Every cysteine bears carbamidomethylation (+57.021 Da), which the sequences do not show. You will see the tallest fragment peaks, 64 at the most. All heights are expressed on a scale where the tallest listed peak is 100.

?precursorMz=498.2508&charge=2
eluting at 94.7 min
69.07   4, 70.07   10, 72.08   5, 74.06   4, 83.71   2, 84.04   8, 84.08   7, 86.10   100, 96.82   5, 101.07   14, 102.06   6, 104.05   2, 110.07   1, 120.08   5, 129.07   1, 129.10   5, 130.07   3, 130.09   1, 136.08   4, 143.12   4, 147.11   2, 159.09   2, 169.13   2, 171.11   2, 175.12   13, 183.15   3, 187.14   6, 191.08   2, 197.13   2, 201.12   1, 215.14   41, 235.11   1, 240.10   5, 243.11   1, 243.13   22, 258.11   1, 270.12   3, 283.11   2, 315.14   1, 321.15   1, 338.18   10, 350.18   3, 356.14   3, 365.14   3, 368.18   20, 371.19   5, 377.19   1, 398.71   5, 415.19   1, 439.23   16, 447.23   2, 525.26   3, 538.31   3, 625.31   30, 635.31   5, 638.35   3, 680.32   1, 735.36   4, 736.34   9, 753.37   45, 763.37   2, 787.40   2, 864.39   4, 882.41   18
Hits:
1. IEQWTYR, probability 0.99
PTMs: none; Chemical formula: C46H66N12O13; Calculated mass: 994.4872 Da; Matched intensity: 76%; Cleavages seen: 6 of 6; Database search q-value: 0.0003; Precursor neutral mass: 994.487 Da; Stretches of unproven order: none
Identified fragments: 86.10 is imm(L/I), 753.37 is y_5, 215.14 is a_2, 625.31 is y_4, 243.13 is b_2, 368.18 is y_5-H2O^2, 882.41 is y_6, 439.23 is y_3, 101.07 is imm(Q), 175.12 is y_1, 338.18 is y_2, 736.34 is y_5-NH3, 84.04 is imm(E-H2O), 102.06 is imm(E), 371.19 is b_3, 240.10 is internal-EQ-H2O, 136.08 is imm(Y), 735.36 is y_5-H2O, 74.06 is imm(T), 864.39 is y_6-H2O, 159.09 is imm(W), 258.11 is internal-EQ, 321.15 is y_2-NH3, 315.14 is internal-QW, 377.19 is y_5^2

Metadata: The sample: organism: Synechococcus; treatment: cyanophage infection. The peptides come from proteins digested with trypsin. How were the spectra acquired? On Q Exactive, using HCD.